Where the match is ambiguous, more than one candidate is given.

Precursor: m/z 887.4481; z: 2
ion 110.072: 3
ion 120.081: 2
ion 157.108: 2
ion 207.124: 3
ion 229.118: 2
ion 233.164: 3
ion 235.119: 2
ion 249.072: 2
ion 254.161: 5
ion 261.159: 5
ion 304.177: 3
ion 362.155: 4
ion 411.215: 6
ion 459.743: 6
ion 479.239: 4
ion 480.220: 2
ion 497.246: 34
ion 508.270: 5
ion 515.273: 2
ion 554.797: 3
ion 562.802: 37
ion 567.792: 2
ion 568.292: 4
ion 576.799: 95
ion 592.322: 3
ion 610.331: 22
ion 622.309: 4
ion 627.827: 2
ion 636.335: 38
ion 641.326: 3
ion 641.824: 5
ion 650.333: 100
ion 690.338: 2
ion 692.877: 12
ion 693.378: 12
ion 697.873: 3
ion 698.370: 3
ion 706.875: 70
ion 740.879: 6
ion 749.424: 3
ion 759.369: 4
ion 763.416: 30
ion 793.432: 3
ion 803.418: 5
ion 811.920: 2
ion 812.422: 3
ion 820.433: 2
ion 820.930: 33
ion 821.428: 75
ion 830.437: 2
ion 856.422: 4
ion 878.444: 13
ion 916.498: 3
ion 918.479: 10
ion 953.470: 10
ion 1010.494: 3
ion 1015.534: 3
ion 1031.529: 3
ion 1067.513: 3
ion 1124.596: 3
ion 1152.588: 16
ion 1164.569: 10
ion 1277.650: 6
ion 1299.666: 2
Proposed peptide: RPQDLPGGPPHFILDD (firm)
Modified residues: none
Precursor error: -1.7 ppm
Protein match: Calpain-13 (CAPN13, Q6MZZ7)
Position in protein: 64-79
Protein's organism: Homo sapiens
Ions assigned: 110.072: imm H, 120.081: imm F, 207.124: internal PH-CO, 229.118: internal DL, 233.164: internal FI-CO, 235.119: internal PH, 249.072: y_2, 254.161: b_2, 261.159: internal FI, 362.155: y_3, 411.215: b_8++, 459.743: b_9++, 479.239: b_4-H2O, 480.220: b_4-NH3, 497.246: b_4, 508.270: b_10++, 567.792: b_11-H2O++, 568.292: b_11-NH3++, 576.799: b_11++, 592.322: b_5-H2O, 610.331: b_5, 622.309: y_5, 641.326: b_12-H2O++, 641.824: b_12-NH3++, 650.333: b_12++, 697.873: b_13-H2O++, 698.370: b_13-H2O++ isotope, 706.875: b_13++, 759.369: y_6, 763.416: b_14++, 793.432: a_8, 803.418: b_8-H2O, 811.920: b_15-H2O++, 812.422: b_15-NH3++, 820.930: b_15++, 821.428: b_8, 856.422: y_7, 878.444: p-H2O++, 918.479: b_9, 953.470: y_8, 1010.494: y_9, 1015.534: b_10, 1067.513: y_10, 1124.596: a_11, 1152.588: b_11, 1164.569: y_11, 1277.650: y_12, 1299.666: b_12

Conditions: Sample: Homo sapiens. Frag. method: HCD.